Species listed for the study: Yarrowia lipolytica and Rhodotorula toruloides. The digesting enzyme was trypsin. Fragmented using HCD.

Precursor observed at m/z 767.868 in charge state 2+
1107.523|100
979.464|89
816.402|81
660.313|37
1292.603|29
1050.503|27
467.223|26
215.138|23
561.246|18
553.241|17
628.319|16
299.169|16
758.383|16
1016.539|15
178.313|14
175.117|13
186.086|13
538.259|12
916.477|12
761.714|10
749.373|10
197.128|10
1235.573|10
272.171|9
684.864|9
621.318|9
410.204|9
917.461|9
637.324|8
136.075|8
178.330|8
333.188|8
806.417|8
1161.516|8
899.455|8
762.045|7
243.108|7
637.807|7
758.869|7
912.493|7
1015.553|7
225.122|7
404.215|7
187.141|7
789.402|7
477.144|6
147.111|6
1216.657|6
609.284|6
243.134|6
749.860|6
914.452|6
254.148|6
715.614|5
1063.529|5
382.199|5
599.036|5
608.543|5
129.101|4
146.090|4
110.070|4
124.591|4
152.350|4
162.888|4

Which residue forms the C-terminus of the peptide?
Arginine, symbol R.

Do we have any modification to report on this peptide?
Yes, the peptide is modified: N-ethylmaleimide on C11.

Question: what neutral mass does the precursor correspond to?
The m/z less the proton mass (1.00728), all multiplied by 2, is 1533.721 Da.

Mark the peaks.
175.12,y1 +R
333.19,y3 +SA
561.25,y4 +C[+125.0477]
660.31,y5 +V
816.40,y7 +GV
979.46,y8 +Y
1050.50,y9 +A
1107.52,y10 +G
1235.57,y11 +Q
1292.60,y12 +G
243.13,b2 +EL
609.28,y11-H2O(2+)
225.12,b2-H2O
410.20,b4-H2O
467.22,b5-H2O
538.26,b6-H2O
215.14,a2
758.87,prec-H2O(2+)
186.09,int(GQ)
243.11,int(GQG)
299.17,int(LGQ)
136.08,immonium Y

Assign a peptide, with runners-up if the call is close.
ELGQGAYGVVC[+125.0477]SAR (prob. 99%)